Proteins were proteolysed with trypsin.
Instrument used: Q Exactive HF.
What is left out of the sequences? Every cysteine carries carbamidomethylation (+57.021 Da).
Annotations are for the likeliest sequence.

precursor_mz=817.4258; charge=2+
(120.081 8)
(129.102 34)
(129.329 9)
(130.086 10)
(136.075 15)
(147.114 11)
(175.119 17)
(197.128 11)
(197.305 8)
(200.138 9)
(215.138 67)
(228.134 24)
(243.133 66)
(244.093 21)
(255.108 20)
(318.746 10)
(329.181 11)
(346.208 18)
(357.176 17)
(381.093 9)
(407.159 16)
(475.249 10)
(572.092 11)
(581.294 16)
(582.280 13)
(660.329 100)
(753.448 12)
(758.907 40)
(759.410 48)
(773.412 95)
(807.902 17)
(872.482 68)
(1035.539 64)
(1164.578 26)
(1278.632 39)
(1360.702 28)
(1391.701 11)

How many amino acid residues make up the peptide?
It has 14 residues.

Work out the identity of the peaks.
660.329,y6+
773.412,y7+
872.482,y8+
215.138,a2+
243.133,b2+
1035.539,y9+
1278.632,y11+
129.102,y1-H2O+
1164.578,y10+
228.134,LN internal
244.093,NE internal
346.208,y3+
357.176,LNE internal
581.294,b5-H2O+
136.075,Imm-Y
582.280,b5-NH3+
147.114,y1+
1391.701,y12+
329.181,y3-NH3+
130.086,y1-NH3+
475.249,y4+
200.138,y2-H2O+

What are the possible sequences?
EILNEYVIGQEQAK, very high

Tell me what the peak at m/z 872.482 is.
Peak at m/z 872.482, assigned y8+: the last 8 residues (VIGQEQAK), charge 1+.